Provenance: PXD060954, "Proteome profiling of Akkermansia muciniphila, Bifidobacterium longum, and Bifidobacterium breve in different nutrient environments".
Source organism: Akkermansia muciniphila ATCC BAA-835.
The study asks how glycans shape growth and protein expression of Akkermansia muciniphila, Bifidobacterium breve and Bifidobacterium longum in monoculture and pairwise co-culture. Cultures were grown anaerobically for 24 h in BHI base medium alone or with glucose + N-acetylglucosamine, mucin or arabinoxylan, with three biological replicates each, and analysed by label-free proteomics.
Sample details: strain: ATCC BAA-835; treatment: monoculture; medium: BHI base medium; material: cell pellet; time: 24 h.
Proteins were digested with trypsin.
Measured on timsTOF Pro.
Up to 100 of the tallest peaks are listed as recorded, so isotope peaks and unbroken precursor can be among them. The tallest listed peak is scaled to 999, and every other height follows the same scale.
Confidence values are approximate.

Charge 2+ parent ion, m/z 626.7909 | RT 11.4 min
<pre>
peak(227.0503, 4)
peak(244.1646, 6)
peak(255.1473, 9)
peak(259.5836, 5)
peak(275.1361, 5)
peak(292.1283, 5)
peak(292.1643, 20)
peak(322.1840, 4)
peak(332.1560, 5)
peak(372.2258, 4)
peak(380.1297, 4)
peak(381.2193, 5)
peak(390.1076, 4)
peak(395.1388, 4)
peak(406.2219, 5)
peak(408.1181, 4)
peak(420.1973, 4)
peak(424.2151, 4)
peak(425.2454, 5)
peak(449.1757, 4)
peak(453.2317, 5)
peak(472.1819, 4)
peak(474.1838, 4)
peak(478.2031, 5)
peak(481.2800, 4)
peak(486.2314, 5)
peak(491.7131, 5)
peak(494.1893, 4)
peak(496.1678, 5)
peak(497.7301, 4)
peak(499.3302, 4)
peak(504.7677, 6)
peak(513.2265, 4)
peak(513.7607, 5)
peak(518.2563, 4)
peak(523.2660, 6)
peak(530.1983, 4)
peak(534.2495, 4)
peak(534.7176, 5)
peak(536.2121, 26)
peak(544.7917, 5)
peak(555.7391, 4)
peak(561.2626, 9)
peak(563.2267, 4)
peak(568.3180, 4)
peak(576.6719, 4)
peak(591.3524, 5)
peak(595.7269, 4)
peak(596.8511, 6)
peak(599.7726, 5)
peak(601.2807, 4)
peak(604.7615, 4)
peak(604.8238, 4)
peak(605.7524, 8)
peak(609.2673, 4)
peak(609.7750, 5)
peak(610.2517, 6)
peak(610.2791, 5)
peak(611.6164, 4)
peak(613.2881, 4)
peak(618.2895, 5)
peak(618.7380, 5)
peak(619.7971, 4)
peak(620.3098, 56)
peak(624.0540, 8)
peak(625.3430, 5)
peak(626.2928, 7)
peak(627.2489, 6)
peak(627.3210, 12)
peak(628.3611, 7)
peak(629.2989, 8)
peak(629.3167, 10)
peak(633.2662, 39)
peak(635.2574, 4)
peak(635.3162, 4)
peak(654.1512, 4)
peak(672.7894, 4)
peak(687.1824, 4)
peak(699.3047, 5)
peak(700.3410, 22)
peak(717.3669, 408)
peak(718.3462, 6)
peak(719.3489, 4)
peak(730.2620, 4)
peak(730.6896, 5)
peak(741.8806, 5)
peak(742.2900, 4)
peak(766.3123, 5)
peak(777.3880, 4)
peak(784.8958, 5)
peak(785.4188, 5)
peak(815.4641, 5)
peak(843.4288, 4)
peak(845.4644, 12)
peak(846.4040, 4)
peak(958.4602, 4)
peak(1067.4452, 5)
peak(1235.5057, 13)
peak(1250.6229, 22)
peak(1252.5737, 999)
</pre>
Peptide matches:
* C(pyrocam)TYKPPYQGR 40%
* another sequence or form 60%
Neutral mass: 1251.567 Da
Peak labels:
523.2660	y4
620.3098	y5
717.3669	y6
845.4644	y7
504.7677	y8++
408.1181	b3
536.2121	b4
633.2662	b5
700.3410	y6-NH3
227.0503	b2-H2O
390.1076	b3-H2O
380.1297	a3
1252.5737	precursor
486.2314	int. PPYQ